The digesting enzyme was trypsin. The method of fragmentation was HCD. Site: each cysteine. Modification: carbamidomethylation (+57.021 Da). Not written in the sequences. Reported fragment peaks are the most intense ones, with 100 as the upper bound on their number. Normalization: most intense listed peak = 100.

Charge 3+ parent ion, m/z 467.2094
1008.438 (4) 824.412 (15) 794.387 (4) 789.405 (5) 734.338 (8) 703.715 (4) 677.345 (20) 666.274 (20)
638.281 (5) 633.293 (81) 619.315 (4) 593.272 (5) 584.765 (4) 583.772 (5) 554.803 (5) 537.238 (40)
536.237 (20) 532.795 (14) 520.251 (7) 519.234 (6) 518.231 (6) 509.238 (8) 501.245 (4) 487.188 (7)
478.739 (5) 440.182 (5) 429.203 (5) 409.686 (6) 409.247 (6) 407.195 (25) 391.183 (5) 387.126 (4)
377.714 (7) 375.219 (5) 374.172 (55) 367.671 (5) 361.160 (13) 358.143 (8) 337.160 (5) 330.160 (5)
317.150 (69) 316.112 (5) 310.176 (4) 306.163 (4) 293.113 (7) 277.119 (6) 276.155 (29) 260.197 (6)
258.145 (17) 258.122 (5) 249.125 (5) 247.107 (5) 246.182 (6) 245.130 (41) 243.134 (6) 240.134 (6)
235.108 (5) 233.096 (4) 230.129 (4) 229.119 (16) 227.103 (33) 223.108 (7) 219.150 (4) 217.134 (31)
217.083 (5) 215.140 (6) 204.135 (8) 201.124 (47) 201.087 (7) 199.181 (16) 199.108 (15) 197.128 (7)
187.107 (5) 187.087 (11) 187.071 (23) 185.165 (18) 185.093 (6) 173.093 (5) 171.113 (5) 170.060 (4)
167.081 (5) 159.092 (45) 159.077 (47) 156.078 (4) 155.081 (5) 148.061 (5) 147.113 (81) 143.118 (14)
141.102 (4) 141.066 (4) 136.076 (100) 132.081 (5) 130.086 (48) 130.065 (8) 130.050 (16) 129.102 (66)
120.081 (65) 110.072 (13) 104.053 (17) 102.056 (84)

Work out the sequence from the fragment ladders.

The precursor, m/z 467.2094 with charge state 3+, has neutral mass 1398.606 Da.

From a start of water plus a proton (19.018), the y ions read from the C-terminal end:
y1 147.113: +128.095 = K
y2 276.155: +129.042 = E
y3 407.195: +131.040 = M
y4 536.237: +129.042 = E
y5 633.293: +97.056 = P
y6 734.338: +101.045 = T
From the end of the y ladder to the whole peptide (MH+): 665.28 = a stretch that the mass alone does not identify

b-ion series, N-terminus onward, starting at 1.007 (a proton):
b2 245.130: +244.123 = maybe F + P, or L/I + M; order not shown
b3 374.172: +129.042 = E
b4 537.238: +163.066 = Y
b5 666.274: +129.036 = E

What the steps support is [gap 244.123]EYETPEMEK; they leave the rest open.

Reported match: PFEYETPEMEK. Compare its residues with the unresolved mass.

244.123 Da is PF, whose residues add up to 244.121.
The peptide's calculated mass is 1398.601 Da.

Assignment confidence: 99%
Ions assigned: 102.056 is imm(E), 104.053 is imm(M), 120.081 is imm(F), 129.102 is y1-H2O, 130.086 is y1-NH3, 136.076 is imm(Y), 147.113 is y1, 171.113 is int(TP-CO), 199.108 is int(TP), 217.134 is a2, 227.103 is int(PE), 245.130 is b2, 249.125 is int(FE-CO), 258.145 is y2-H2O, 276.155 is y2, 277.119 is int(FE), 293.113 is int(EY), 317.150 is y5++, 358.143 is int(PEM), 367.671 is y6++, 374.172 is b3, 407.195 is y3, 440.182 is int(FEY), 487.188 is int(PEME), 509.238 is a4, 518.231 is y4-H2O, 536.237 is y4, 537.238 is b4, 633.293 is y5, 638.281 is a5, 666.274 is b5, 734.338 is y6, 1008.438 is y8-H2O